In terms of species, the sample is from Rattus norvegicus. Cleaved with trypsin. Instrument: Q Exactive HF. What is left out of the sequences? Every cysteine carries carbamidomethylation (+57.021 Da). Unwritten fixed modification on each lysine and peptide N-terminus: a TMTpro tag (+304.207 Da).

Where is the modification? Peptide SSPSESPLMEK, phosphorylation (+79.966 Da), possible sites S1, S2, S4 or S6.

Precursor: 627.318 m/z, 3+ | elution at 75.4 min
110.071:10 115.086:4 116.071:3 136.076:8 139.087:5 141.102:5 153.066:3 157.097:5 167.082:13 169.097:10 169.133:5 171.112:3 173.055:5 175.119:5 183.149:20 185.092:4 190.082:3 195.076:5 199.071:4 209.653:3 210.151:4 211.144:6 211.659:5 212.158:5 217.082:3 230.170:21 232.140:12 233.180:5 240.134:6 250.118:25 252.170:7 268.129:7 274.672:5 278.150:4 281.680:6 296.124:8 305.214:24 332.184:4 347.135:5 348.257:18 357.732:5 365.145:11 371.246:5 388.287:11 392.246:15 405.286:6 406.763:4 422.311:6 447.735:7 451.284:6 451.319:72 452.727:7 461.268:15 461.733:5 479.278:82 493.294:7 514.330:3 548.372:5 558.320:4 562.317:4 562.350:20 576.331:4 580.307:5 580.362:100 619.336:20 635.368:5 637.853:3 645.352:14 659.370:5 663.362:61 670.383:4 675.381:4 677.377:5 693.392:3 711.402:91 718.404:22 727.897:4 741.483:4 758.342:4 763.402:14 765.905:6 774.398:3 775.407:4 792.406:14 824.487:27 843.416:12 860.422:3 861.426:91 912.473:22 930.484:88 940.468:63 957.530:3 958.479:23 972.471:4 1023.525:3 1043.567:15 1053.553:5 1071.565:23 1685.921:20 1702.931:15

Assigned site S6: SSPSES(+79.97)PLMEK. When tested against b4 at 663.362 and b5 at 792.406, the placement at S6 holds and the placement at S4 does not. S6, not S2, is consistent with b2 at 479.278, b4 at 663.362 and b5 at 792.406. The fragment evidence, b1 at 392.246, b2 at 479.278 and b4 at 663.362, agrees with S6 but not with S1.

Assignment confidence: very high
Peak labels:
- 157.097: int. SP-CO
- 167.082: int. SP-H2O
- 183.149: int. PL-CO
- 185.092: int. SP
- 199.071: int. SE-H2O
- 211.144: int. PL
- 217.082: int. SE
- 281.680: y2-H2O++
- 305.214: intact tag
- 392.246: b1
- 451.284: a2
- 451.319: y1
- 461.268: y5++
- 479.278: b2
- 558.320: b3-H2O
- 562.350: y2-H2O
- 576.331: b3
- 580.362: y2
- 635.368: a4
- 645.352: b4-H2O
- 663.362: b4
- 693.392: y3-H2O
- 711.402: y3
- 774.398: b5-H2O
- 792.406: b5
- 824.487: y4
- 861.426: b6-H3PO4
- 940.468: prec++
- 958.479: b7-H3PO4
- 1071.565: b8-H3PO4